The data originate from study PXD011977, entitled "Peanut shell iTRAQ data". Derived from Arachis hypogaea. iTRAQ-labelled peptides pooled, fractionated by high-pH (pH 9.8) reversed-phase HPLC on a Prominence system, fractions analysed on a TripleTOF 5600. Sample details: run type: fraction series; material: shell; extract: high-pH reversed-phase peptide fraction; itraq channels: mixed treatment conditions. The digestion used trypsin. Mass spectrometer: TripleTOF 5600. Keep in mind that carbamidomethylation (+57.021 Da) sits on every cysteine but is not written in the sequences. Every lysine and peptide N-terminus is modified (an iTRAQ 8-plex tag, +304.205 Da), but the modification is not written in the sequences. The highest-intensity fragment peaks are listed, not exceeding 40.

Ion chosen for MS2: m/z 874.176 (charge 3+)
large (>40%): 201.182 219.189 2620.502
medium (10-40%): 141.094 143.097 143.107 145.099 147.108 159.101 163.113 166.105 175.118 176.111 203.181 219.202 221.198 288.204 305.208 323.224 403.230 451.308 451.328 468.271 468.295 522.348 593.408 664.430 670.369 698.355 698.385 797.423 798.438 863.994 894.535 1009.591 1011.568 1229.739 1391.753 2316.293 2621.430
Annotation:
whole tag: 305.208
y1: 451.308
b1: 468.271
y2: 522.348
y4: 664.430
a3: 670.369
b3: 698.355
b4: 797.423
b10(2+): 863.994
y6: 894.535
b5: 1229.739
y11: 1391.753
precursor: 2620.502
Interpretation: YTEVKPALTN[Deamidated]MVAAAK
Reliability: good, 85%
Other possibilities: nothing close
Formula: C97[13C]21H198N27[15N]3O33S | Matched intensity: 34% | Bond coverage: 8 of 15